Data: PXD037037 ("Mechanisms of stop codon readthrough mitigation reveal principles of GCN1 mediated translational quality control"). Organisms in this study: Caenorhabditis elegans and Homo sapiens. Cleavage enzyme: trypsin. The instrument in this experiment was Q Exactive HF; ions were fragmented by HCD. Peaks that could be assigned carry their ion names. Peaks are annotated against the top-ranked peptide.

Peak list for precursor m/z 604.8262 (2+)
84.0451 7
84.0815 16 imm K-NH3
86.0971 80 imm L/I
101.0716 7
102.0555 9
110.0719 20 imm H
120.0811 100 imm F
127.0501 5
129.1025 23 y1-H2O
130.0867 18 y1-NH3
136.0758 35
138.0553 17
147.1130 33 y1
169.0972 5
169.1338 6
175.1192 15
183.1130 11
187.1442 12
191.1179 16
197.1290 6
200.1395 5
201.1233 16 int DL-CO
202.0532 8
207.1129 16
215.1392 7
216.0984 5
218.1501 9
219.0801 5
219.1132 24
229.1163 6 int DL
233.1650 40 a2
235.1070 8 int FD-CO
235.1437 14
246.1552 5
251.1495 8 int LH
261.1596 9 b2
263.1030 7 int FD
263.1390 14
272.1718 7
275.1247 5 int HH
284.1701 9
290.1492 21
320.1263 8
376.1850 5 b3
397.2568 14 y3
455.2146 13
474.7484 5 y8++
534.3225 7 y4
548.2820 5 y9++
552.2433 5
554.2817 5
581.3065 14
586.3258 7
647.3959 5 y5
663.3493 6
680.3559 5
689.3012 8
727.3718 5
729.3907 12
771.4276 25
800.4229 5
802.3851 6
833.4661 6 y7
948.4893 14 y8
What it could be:
1) LFDADLHHIK - 0.99
Molecular formula: C56H85N15O15
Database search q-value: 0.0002
Protein match: Peptidase M3A/M3B catalytic domain-containing protein (eelo-2, O62512)
Protein's organism: Caenorhabditis elegans
Measured neutral mass: 1207.638 Da